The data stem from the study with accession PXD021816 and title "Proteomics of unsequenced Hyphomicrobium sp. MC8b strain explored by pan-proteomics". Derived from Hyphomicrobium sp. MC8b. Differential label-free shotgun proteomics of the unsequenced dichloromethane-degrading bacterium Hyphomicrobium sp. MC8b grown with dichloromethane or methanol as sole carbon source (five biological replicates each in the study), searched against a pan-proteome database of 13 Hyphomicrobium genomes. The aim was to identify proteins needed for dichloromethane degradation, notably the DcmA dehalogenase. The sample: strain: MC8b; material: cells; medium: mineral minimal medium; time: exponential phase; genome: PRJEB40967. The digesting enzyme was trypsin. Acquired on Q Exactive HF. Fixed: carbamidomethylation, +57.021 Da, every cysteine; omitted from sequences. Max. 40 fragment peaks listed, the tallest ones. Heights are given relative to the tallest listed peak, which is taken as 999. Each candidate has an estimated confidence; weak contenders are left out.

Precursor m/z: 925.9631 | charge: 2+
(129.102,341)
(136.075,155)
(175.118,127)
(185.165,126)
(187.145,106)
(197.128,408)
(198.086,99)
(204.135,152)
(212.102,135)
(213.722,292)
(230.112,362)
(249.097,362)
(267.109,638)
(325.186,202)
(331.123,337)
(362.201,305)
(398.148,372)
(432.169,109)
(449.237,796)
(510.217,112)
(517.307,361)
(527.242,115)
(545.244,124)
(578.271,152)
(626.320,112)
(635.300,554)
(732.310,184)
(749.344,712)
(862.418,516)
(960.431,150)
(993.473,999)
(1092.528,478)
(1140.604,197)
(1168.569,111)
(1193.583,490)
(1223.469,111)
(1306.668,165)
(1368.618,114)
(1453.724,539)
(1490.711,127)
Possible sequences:
- LTQSDLTVMINGESGTGK (99%)
PTMs: none
Elemental formula: C76H131N21O30S
Calculated monoisotopic mass: 1849.9091 Da
Precursor error: +1.4 ppm
Share of listed intensity explained: 65%
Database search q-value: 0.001
Observed mass: 1849.912 Da
Order not fixed by the main ion series: L1-D5, G15-T16, G17-K18
Peaks accounted for: y(1)-H2O = 129.102, a(2) = 187.145, b(2)-H2O = 197.128, y(2) = 204.135, TQ-H2O internal = 212.102, TQ internal = 230.112, b(3)-H2O = 325.186, QSD internal = 331.123, y(4) = 362.201, TQSD internal = 432.169, y(5) = 449.237, b(5)-H2O = 527.242, y(6) = 578.271, y(7) = 635.300, y(8)-NH3 = 732.310, y(8) = 749.344, y(9) = 862.418, y(10) = 993.473, y(11) = 1092.528, y(12) = 1193.583, y(13) = 1306.668, y(15)-H2O = 1490.711